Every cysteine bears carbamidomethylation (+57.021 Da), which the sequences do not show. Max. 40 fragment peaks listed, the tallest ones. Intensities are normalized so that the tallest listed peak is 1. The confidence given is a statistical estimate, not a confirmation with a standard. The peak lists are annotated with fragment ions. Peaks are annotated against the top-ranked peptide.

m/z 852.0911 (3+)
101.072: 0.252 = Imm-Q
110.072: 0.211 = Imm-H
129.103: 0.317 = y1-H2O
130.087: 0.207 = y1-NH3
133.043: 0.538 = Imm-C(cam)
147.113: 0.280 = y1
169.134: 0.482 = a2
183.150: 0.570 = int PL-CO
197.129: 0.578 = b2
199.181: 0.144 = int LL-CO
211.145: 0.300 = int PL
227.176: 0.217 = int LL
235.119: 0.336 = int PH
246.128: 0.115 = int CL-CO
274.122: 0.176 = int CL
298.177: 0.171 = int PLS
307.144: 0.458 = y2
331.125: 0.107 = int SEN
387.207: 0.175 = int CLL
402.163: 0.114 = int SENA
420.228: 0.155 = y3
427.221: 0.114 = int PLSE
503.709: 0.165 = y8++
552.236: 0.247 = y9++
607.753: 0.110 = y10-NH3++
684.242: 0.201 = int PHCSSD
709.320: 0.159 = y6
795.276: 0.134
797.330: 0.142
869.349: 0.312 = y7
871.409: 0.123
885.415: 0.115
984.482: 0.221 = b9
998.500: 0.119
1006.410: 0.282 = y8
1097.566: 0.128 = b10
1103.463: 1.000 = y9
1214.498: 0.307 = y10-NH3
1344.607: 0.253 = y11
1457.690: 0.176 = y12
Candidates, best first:
* VPLSENACLLLIQPHCSSDLCK: 0.99
PTMs: only the fixed ones
Molecular formula: C108H180N30O35S3
Precursor mass error: +4.9 ppm
Share of listed intensity explained: 94%
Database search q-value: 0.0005
Protein: Angiotensinogen (AGT, F6W4R2)
Observed mass: 2553.251 Da

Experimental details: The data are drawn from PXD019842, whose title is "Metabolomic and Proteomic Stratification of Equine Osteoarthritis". Taxon: Equus caballus. Conditions of this sample: material: synovial fluid; extract: native (no depletion). Digestion protease: trypsin. Spectrometer: Q Exactive.